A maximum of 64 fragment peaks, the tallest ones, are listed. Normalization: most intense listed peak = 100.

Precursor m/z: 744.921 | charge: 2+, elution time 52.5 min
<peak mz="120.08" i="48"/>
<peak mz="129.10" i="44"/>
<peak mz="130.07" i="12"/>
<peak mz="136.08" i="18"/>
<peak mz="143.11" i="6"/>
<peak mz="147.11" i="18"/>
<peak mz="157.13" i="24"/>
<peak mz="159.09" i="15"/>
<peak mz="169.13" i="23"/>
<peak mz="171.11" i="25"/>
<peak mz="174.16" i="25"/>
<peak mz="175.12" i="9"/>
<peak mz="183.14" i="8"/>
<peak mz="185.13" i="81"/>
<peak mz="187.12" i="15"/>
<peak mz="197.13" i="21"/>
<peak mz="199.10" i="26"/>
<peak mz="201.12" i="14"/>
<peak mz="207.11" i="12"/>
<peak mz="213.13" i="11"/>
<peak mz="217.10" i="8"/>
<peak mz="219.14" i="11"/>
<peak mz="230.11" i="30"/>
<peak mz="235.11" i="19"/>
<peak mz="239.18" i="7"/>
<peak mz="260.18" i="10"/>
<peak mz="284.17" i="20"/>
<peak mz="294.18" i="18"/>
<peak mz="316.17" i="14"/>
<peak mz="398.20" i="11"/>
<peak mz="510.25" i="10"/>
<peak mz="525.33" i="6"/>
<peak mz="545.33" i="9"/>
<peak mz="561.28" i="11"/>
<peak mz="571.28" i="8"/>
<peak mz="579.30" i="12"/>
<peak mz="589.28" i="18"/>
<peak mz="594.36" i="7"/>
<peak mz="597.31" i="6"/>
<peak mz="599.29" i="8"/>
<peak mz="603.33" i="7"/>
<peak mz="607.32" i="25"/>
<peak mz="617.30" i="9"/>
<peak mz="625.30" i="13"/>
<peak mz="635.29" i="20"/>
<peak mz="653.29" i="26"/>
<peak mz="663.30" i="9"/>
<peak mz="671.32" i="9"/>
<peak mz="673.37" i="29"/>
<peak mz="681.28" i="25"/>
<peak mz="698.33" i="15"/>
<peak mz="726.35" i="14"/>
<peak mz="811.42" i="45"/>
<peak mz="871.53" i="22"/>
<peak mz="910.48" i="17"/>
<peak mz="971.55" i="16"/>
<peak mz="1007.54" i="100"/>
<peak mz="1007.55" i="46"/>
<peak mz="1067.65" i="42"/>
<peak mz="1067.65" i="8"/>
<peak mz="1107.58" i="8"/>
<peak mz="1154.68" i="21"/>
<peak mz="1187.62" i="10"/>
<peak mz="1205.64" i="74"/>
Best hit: IAVPTPVSTITDFK
How sure: very strong
Formula: C69H113N15O21; Monoisotopic mass: 1487.8235 Da; Cleavages seen: 8 of 13; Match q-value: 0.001; Order taken from the database: I1-A2, P4-T5, S8-I10, T11-D12
Annotated peaks:
y1	147.11
y2	294.18
y4	510.25
y7	811.42
y8	910.48
y9	1007.54
y11	1205.64
y11^2	603.33
b2	185.13
y11-H2O	1187.62
Imm-F	120.08

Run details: Digestion enzyme: trypsin.